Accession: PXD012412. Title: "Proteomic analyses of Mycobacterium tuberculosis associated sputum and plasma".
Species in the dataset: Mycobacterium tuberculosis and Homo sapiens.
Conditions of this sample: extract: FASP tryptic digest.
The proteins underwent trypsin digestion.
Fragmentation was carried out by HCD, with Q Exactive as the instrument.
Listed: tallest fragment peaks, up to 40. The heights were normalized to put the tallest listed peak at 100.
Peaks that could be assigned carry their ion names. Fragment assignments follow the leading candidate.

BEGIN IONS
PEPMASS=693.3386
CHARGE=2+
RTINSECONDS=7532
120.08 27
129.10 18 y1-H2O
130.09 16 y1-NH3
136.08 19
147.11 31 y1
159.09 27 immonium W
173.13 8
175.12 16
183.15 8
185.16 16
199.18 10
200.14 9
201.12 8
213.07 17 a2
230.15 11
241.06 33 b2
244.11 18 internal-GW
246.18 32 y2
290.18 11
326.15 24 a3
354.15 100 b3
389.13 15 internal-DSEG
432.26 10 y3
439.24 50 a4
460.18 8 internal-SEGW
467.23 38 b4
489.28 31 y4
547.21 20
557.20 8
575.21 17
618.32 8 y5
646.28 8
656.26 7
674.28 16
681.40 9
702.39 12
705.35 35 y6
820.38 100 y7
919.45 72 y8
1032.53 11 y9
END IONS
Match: C(pyrocam)PLLVDSEGWVK (moderate, 75%)
Precursor neutral mass: 1384.663 Da